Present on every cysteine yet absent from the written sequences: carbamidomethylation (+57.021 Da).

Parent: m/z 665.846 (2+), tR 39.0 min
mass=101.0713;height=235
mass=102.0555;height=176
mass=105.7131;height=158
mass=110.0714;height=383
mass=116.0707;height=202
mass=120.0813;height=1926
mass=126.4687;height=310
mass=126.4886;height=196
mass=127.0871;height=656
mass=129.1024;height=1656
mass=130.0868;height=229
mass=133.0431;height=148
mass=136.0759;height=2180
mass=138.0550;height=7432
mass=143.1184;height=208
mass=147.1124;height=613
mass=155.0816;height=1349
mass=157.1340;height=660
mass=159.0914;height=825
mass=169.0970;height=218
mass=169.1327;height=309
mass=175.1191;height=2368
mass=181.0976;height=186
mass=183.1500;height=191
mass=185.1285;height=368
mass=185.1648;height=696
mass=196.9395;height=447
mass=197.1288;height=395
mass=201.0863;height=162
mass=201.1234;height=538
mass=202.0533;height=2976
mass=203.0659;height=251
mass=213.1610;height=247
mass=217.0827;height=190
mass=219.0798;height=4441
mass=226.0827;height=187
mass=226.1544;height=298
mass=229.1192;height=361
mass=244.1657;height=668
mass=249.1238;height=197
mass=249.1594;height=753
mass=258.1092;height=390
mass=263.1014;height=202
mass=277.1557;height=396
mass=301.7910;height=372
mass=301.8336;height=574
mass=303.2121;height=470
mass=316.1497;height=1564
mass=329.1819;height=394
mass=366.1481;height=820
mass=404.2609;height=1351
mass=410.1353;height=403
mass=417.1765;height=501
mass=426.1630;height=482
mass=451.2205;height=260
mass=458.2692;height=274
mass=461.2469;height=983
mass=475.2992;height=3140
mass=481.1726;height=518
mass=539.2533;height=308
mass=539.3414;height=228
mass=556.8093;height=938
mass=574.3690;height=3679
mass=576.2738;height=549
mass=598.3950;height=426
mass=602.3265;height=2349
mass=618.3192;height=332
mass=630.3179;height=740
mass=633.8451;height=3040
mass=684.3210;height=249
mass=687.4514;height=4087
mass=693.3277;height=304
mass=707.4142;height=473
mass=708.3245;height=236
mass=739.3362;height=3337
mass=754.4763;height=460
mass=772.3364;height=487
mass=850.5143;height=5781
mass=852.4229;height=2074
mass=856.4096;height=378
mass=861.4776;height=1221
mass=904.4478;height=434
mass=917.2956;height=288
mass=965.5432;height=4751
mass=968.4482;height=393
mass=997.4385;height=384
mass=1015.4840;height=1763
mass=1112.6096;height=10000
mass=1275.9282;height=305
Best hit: AM[Oxidation]FDYLVATKR
Est. probability: 99%
Other candidates: none
Formula: C60H95N15O17S; Theoretical neutral mass: 1329.6751 Da; Explained intensity: 56%; Cleavages seen: 9 of 10; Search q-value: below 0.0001; Organism: Sordaria macrospora; Neutral mass: 1329.677 Da; Order taken from the database: A1-M2
Assigned peaks: 175.1191 = y1; 303.2121 = y2; 404.2609 = y3; 475.2992 = y4; 574.3690 = y5; 687.4514 = y6; 850.5143 = y7; 965.5432 = y8; 1112.6096 = y9; 556.8093 = y9++; 219.0798 = b2; 366.1481 = b3; 481.1726 = b4; 458.2692 = y4-NH3; 155.0816 = b2-CH4SO; 417.1765 = b4-CH4SO; 693.3277 = b6-CH4SO; 633.8451 = parent-CH4SO++; 185.1648 = LV-CO internal; 213.1610 = LV internal; 249.1594 = YL-CO internal; 263.1014 = FD internal; 277.1557 = YL internal; 410.1353 = M[Oxidation]FD internal; 426.1630 = FDY internal; 539.2533 = FDYL internal; 120.0813 = immonium F; 136.0759 = immonium Y

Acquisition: The specimen is from Sordaria macrospora. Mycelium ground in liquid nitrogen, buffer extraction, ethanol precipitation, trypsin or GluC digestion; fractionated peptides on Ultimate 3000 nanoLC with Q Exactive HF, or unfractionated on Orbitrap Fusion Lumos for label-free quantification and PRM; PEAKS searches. Experimental condition: strain: R19027 (wild type); genotype: wild type; genome: PRJNA391581; material: mycelium; time: 7 days; medium: BMM liquid medium; method: trypsin digestion, pH 8. Digestion protease: trypsin.